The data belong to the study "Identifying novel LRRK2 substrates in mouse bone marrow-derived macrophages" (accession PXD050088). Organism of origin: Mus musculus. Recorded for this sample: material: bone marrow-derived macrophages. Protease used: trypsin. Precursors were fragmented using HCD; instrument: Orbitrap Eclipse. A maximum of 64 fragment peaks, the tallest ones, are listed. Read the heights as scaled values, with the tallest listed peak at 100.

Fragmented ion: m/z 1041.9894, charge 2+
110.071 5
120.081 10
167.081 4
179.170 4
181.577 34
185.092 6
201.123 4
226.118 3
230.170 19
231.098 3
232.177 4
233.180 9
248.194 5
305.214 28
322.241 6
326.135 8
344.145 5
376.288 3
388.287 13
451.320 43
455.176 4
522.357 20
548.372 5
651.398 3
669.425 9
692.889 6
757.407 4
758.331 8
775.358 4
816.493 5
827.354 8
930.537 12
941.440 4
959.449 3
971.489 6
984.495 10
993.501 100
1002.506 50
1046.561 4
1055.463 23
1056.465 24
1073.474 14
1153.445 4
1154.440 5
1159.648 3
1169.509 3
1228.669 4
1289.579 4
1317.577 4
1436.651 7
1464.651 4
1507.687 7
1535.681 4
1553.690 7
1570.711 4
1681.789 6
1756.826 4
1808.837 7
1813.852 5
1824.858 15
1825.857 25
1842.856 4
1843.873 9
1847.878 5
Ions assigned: 120.081 (Imm-F) | 305.214 (cleaved tag) | 326.135 (b3-H2O) | 344.145 (b3) | 451.320 (y1) | 455.176 (b4-H2O) | 522.357 (y2) | 669.425 (y3) | 758.331 (b6) | 816.493 (y4) | 827.354 (b7-H3PO4) | 930.537 (y5) | 1055.463 (b9-H3PO4) | 1056.465 (b9-H3PO4 isotope) | 1153.445 (b9) | 1169.509 (b10-H3PO4)
Peptide matches:
1. (+42.01)-AETEERS(+79.97)LDNFFAK(+304.21) [firm]
Modifications: acetylation on the N-terminus, phosphorylation on S7 and a TMTpro tag on K14
Bonds covered: 7 of 13
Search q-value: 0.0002
Protein's organism: Mus musculus